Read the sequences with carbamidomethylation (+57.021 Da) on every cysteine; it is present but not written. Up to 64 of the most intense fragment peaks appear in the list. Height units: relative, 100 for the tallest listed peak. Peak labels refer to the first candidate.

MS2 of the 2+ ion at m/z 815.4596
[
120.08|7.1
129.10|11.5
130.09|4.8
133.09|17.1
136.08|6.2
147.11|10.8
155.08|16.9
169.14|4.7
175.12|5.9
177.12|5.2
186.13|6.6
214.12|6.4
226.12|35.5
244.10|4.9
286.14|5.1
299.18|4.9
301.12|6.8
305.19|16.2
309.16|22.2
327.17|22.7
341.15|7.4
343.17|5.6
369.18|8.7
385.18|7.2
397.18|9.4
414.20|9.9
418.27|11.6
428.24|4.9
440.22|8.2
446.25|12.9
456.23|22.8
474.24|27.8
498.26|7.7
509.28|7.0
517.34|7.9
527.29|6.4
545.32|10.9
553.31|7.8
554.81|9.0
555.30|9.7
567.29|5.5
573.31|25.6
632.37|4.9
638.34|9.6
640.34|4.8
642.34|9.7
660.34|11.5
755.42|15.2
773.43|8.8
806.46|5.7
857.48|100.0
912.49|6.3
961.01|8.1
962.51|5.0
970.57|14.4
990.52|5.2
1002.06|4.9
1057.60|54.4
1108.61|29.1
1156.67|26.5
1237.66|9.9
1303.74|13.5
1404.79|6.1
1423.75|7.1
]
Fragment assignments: {"y1": 147.11, "y3": 305.19, "y4": 418.27, "y5": 517.34, "y6": 632.37, "y8": 857.48, "y9": 970.57, "y10": 1057.60, "y11": 1156.67, "y12": 1303.74, "y13": 1404.79, "b2": 155.08, "b3": 226.12, "b4": 327.17, "b5": 474.24, "b6": 573.31, "b7": 660.34, "b8": 773.43, "y1-H2O": 129.10, "y1-NH3": 130.09, "b4-H2O": 309.16, "b5-H2O": 456.23, "b6-H2O": 555.30, "b7-H2O": 642.34, "b8-H2O": 755.42, "a4": 299.18, "a5": 446.25, "a6": 545.32, "precursor-H2O^2": 806.46, "QD internal": 244.10, "PQD internal": 341.15, "QDV internal": 343.17, "PQDV internal": 440.22, "PQDVI internal": 553.31, "PQDVIS internal": 640.34, "immonium F": 120.08}
Best hit: PGATFVSIPQDVISAK
Posterior probability: 0.99
Mods: none; Theoretical neutral mass: 1628.8774 Da; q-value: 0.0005; Order not fixed by the main ion series: P1-G2, P9-Q10, S14-A15

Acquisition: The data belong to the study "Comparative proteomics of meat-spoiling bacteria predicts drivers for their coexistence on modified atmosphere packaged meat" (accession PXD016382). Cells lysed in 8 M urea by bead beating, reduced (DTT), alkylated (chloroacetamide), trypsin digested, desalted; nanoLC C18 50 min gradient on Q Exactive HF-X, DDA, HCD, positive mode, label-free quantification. Recorded for this sample: material: bacterial cells; medium: meat simulation medium; time: exponential growth phase. Protein digestion was performed with trypsin. Instrument used: Q Exactive HF-X. Fragmentation used: HCD.